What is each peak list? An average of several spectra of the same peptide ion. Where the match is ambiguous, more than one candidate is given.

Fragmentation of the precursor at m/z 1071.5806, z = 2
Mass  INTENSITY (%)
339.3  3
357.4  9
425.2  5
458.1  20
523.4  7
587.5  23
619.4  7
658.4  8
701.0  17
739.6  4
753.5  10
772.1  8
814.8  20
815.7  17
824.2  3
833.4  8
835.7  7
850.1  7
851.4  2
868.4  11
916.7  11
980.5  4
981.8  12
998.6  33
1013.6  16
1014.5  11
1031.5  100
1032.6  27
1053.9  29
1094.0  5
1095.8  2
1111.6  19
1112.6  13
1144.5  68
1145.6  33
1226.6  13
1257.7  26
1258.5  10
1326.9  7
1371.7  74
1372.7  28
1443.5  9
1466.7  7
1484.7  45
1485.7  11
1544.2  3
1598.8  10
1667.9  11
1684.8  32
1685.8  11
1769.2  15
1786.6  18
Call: IESQSLLNLIDTDIETPLK (high)
Modified residues: none; Bond coverage: 9 of 18; Order taken from the database: I1-Q4, S5-L6, T12-I14, E15-T16, P17-K19
Peak assignments:
| m/z | ion |
|---|---|
| 339.3 | y3-H2O |
| 357.4 | y3 |
| 458.1 | b4 |
| 587.5 | y5 |
| 658.4 | b6 |
| 753.5 | b7-H2O |
| 868.4 | b8-NH3 |
| 916.7 | y8 |
| 980.5 | b9-H2O |
| 998.6 | b9 |
| 1013.6 | y9-H2O |
| 1014.5 | y9-H2O isotope |
| 1031.5 | y9 |
| 1032.6 | y9 isotope |
| 1111.6 | b10 |
| 1112.6 | b10 isotope |
| 1144.5 | y10 |
| 1145.6 | y10 isotope |
| 1226.6 | b11 |
| 1257.7 | y11 |
| 1258.5 | y11 isotope |
| 1371.7 | y12 |
| 1372.7 | y12 isotope |
| 1466.7 | y13-H2O |
| 1484.7 | y13 |
| 1485.7 | y13 isotope |
| 1667.9 | b15-NH3 or y15-NH3 |
| 1684.8 | y15 or b15 |

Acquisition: Organism of origin: Schizosaccharomyces pombe. The peptide ions were fragmented by CID. The fragment scans are low resolution (about ±0.5 m/z).